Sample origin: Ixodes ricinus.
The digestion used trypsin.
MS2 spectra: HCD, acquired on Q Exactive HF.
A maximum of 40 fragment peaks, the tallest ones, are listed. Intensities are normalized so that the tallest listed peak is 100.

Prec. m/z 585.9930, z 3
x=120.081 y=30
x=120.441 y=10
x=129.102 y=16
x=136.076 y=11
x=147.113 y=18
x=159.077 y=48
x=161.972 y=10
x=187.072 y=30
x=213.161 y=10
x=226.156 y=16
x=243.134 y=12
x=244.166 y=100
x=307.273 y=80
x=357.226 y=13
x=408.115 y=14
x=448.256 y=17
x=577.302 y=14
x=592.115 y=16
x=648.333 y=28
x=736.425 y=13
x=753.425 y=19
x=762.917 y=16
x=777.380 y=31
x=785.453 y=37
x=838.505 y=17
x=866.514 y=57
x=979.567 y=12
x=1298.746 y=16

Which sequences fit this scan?
  DAVTRPLIIEAEGFPK - 0.99

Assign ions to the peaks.
m/z 147.113: y1 +K
m/z 244.166: y2 +P
m/z 448.256: y4 +GF
m/z 577.302: y5 +E
m/z 648.333: y6 +A
m/z 777.380: y7 +E
m/z 785.453: y14++
m/z 187.072: b2 +DA
m/z 753.425: b7
m/z 866.514: b8 +I
m/z 129.102: y1-H2O
m/z 226.156: y2-H2O
m/z 159.077: a2
m/z 243.134: int(IE)
m/z 357.226: int(VTR)
m/z 120.081: Imm-F

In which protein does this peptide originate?
TEP1-F (B8R3M2), residues 937 to 952; the same sequence is also encoded elsewhere (other genes: 1).